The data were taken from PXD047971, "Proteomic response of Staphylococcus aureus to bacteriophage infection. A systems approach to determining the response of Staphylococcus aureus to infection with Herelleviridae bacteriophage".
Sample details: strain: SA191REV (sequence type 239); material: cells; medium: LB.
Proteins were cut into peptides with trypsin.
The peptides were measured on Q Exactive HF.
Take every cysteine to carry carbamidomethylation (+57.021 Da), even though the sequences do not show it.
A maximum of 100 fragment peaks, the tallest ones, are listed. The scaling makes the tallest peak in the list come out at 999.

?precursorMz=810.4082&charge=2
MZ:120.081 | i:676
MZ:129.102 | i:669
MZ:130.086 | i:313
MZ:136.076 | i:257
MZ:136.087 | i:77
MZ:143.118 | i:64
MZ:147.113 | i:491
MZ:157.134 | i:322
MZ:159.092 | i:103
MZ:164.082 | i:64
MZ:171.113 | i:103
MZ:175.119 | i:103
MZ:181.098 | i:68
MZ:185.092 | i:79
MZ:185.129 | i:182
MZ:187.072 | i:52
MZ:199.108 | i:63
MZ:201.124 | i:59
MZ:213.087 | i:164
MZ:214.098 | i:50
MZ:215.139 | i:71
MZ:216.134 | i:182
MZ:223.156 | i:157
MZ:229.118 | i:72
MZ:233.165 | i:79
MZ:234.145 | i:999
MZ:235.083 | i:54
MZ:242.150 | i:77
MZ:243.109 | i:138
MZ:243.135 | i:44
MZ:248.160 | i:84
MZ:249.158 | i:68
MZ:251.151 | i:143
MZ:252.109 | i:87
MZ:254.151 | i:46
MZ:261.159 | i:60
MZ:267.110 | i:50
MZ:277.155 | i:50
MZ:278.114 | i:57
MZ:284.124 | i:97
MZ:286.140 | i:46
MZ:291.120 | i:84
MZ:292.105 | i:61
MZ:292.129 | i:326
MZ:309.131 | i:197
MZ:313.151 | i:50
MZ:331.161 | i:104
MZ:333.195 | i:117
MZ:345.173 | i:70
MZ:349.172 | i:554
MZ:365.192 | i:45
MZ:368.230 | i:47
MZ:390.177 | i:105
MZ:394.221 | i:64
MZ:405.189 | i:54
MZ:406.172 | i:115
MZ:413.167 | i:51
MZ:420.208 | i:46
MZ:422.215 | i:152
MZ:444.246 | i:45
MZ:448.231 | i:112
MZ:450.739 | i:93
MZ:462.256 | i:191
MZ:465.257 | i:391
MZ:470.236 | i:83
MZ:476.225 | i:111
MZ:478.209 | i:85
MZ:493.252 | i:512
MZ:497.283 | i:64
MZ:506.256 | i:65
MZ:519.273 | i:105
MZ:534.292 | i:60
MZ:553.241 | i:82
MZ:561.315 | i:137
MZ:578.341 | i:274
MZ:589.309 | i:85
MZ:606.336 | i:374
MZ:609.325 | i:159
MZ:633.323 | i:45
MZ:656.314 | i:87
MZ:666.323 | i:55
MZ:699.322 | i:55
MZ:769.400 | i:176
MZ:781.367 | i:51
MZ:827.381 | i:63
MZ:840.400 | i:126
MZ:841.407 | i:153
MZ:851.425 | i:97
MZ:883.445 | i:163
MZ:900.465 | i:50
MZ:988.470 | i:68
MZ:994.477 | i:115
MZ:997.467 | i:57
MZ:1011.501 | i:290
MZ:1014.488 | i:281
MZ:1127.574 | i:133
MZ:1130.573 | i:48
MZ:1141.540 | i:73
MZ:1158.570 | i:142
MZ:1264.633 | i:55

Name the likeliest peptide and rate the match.
ALGNHIYNQFIN(+0.98)SK
Probability correct: 0.99
Other possibilities: none in contention

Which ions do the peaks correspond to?
147.113: y1, 234.145: y2, 349.172: y3, 462.256: y4, 609.325: y5, 851.425: y7, 1014.488: y8, 1127.574: y9, 1264.633: y10, 185.129: b2, 242.150: b3, 493.252: b5, 606.336: b6, 769.400: b7, 883.445: b8, 1011.501: b9, 506.256: b9^2, 1158.570: b10, 129.102: y1-18, 130.086: y1-17, 216.134: y2-18, 331.161: y3-18, 444.246: y4-18, 997.467: y8-17, 476.225: b5-17, 589.309: b6-17, 994.477: b9-17, 1141.540: b10-17, 157.134: a2, 465.257: a5, 578.341: a6, 1130.573: a10, 143.118: internal LG-28, 171.113: internal LG, 201.124: internal IN(+0.98)-28, 223.156: internal HI-28, 229.118: internal IN(+0.98), 233.165: internal FI-28, 243.109: internal NQ, 249.158: internal IY-28, 251.151: internal HI, 252.109: internal NH, 261.159: internal FI, 277.155: internal IY, 278.114: internal YN, 309.131: internal GNH, 365.192: internal NHI, 390.177: internal NQF, 406.172: internal YNQ, 422.215: internal LGNH, 553.241: internal YNQF, 120.081: imm(F), 136.076: imm(Y)